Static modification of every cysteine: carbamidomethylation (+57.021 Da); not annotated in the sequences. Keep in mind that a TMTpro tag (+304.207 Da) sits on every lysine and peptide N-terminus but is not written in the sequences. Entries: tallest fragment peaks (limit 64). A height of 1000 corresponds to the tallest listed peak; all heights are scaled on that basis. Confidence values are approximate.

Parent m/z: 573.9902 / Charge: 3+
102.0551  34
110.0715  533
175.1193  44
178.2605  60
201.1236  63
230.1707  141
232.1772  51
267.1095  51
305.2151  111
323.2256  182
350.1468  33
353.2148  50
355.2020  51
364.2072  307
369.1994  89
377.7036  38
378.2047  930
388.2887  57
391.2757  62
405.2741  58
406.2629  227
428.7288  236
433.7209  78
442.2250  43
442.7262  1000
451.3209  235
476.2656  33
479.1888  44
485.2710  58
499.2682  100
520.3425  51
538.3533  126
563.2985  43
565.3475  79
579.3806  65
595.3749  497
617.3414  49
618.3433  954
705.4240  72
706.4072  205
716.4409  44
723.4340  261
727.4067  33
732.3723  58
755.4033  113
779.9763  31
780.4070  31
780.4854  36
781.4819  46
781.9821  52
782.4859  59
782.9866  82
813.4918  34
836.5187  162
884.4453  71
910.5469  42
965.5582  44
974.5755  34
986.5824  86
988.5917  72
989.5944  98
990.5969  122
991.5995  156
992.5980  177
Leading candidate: TPDHEIQGSK
ID confidence: 99%
Close rivals: n/a
PTMs: only the fixed ones
Mass error: +2.3 ppm
Species: Mus musculus
Measured neutral mass: 1718.949 Da
Residues the ladder does not order: P2-D3
Annotated peaks: 451.32: y1 | 538.35: y2 | 595.37: y3 | 723.43: y4 | 836.52: y5 | 965.56: y6 | 406.26: b1 | 618.34: b3 | 755.40: b4 | 378.20: b4(2+) | 884.45: b5 | 442.73: b5(2+) | 499.27: b6(2+) | 563.30: b7(2+) | 520.34: y2-18 | 705.42: y4-18 | 706.41: y4-17 | 353.21: y4-18(2+) | 369.20: b4-18(2+) | 433.72: b5-18(2+) | 727.41: a4 | 267.11: HE internal | 350.15: PDH internal | 479.19: PDHE internal | 102.06: Imm-E | 110.07: Imm-H | 305.22: cleaved tag

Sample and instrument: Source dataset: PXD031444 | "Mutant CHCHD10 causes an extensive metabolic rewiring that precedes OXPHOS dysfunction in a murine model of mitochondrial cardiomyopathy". Sample: Mus musculus. Sample details: material: heart. The digest was prepared with trypsin. Instrument: Orbitrap Fusion Lumos; fragmentation: HCD.